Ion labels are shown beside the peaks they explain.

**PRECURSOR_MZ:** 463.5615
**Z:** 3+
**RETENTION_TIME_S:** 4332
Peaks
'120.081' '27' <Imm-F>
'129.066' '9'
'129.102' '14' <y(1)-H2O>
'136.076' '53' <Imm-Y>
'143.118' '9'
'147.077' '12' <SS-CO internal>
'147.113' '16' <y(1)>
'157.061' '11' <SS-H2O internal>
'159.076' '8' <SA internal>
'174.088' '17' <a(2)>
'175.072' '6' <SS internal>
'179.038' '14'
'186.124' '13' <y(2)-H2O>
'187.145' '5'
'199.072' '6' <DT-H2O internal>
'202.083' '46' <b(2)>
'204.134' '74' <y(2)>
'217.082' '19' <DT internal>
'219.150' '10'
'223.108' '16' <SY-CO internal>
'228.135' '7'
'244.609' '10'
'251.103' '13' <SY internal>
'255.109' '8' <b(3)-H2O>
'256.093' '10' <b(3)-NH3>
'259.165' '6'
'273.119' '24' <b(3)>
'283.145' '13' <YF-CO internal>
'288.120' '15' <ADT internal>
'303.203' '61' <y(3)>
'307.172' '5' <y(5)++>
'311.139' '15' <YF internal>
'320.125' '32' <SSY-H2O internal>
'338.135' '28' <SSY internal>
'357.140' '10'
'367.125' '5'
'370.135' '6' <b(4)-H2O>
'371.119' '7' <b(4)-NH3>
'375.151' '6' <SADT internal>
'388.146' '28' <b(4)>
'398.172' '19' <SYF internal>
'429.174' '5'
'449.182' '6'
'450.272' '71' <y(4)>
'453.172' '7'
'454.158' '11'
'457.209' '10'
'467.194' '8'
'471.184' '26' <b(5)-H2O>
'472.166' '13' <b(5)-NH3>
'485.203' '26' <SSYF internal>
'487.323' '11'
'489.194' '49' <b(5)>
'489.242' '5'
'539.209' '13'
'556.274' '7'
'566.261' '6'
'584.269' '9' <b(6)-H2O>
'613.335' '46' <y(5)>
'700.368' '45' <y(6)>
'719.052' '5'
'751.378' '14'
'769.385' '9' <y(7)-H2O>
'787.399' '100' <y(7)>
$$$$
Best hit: NSADTISSYFVGK 99%
Modified residues: none | Elemental formula: C61H93N15O22 | Precursor error: +0.5 ppm | Intensity explained: 84%

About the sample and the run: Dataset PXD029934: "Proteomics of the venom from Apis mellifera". Taxon: Apis mellifera. The protease here was trypsin. Mass spectrometer: Q Exactive HF-X.